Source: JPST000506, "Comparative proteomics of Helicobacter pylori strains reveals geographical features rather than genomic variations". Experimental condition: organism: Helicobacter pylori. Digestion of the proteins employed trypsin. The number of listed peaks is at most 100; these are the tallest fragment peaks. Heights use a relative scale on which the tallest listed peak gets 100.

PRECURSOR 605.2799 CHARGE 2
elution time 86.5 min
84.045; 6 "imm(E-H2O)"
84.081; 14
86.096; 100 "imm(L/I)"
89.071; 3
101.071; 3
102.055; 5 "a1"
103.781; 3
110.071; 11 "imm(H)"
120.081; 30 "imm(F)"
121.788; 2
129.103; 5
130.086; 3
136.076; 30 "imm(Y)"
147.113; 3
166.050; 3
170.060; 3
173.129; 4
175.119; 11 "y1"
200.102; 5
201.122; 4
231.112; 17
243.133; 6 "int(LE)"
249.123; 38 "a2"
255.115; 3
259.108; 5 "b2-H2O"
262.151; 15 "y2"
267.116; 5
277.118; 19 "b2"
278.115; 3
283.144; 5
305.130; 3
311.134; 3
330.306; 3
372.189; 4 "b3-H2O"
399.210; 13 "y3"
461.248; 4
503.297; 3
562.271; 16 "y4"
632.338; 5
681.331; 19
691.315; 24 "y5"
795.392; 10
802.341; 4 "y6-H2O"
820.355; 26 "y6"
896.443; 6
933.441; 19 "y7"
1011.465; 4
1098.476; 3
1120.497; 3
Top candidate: EFLEEYHSR, high, 99%
Calculated monoisotopic mass: 1208.5462 Da
Precursor error: -0.8 ppm
Backbone bonds with an ion: 7 of 8
From protein: Queuine tRNA-ribosyltransferase (tgt, A0A7K1NYG5)
Residues: 361-369
Species: Helicobacter pylori